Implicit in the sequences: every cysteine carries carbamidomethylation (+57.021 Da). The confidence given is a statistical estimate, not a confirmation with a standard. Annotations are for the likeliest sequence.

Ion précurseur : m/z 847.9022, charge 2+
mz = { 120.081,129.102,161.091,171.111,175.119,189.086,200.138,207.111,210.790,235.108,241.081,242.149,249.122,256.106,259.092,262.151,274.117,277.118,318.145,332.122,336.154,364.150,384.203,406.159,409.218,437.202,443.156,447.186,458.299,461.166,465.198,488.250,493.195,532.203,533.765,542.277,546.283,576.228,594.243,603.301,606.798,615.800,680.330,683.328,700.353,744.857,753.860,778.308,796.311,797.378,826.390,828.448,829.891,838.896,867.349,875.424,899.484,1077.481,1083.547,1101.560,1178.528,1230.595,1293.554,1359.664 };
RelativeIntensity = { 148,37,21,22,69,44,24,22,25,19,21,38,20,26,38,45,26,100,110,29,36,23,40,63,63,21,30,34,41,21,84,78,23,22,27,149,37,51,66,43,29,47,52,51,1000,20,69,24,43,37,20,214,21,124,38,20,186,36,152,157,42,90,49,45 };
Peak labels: y1 +R (175.119) | y2 +S (262.151) | y3 +F (409.218) | y4 +H (546.283) | y5 +G (603.301) | y6 +P (700.353) | y7 +K (828.448) | y8 +A (899.484) | y9 +W(ox) (1101.560) | y10 +E (1230.595) | y10 2+ (615.800) | y11 +E (1359.664) | y11 2+ (680.330) | y12 2+ +F (753.860) | y13 2+ +S (797.378) | b2 +TS (189.086) | b3 +F (336.154) | b4 +E (465.198) | b5 +E (594.243) | b6 +W(ox) (796.311) | b7 +A (867.349) | y6-NH3 (683.328) | y9-H2O (1083.547) | y9-H2O 2+ (542.277) | y10-H2O 2+ (606.798) | y12-H2O 2+ (744.857) | b3-H2O (318.145) | b4-H2O (447.186) | b5-H2O (576.228) | b6-H2O (778.308) | a2 (161.091) | a4 (437.202) | precursor-H2O 2+ (838.896) | int. AK (200.138) | int. SF-CO (207.111) | int. SF (235.108) | int. EE-H2O (241.081) | int. FE-CO (249.122) | int. EE (259.092) | int. W(ox)A (274.117) | int. FE (277.118) | int. EW(ox) (332.122) | int. SFE (364.150) | int. FEE (406.159) | int. EEW(ox)-H2O (443.156) | int. EEW(ox) (461.166) | int. SFEE (493.195) | int. EEW(ox)A (532.203) | F immonium (120.081)
ID: TSFEEW(ox)AKPGHFSR
Est. probability: 90%
Modifications: oxidation on W6
Elemental formula: C77H107N21O23
Calculated monoisotopic mass: 1693.7849 Da
Error: +2.9 ppm
Matched intensity: 88%
Bond coverage: 13 of 13
Organism: Arabidopsis thaliana
Order not shown by the fragments: none

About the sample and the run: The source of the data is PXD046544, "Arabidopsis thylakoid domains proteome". Taxonomy: Arabidopsis thaliana. Experimental condition: strain: Col-0; genotype: wild type; material: thylakoid stroma lamellae fraction. Digest: trypsin. The mass spectrometer used was Q Exactive, with HCD as the fragmentation method.